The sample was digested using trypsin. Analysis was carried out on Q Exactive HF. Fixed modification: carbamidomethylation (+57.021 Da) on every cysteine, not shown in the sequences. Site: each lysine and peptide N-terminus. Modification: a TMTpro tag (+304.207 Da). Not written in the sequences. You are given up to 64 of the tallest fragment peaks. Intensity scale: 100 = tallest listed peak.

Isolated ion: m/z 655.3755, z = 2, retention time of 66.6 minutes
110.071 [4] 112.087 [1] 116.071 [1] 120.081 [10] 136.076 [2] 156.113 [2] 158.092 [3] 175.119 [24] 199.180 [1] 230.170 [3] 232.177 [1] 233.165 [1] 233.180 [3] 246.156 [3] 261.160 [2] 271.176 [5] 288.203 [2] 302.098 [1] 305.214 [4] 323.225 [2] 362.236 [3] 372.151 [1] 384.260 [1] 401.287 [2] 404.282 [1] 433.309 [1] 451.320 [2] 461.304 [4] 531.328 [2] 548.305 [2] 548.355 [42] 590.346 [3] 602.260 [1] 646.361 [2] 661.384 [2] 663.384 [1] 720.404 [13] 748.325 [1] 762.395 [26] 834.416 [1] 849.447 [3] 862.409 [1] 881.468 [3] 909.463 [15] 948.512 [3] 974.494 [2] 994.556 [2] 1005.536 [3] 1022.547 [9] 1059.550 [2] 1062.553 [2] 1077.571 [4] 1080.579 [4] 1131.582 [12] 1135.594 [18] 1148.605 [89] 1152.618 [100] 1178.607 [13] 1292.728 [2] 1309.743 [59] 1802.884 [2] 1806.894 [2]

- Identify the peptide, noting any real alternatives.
  GVEGDFLIR (99%)

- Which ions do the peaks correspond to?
  175.119 y1
288.203 y2
401.287 y3
548.355 y4
663.384 y5
720.404 y6
849.447 y7
948.512 y8
362.236 b1
461.304 b2
590.346 b3
762.395 b5
909.463 b6
1022.547 b7
158.092 y1-NH3
271.176 y2-NH3
384.260 y3-NH3
531.328 y4-NH3
433.309 a2
881.468 a6
994.556 a7
1309.743 p
302.098 internal EGD
112.087 imm(R-NH3)
120.081 imm(F)
305.214 intact tag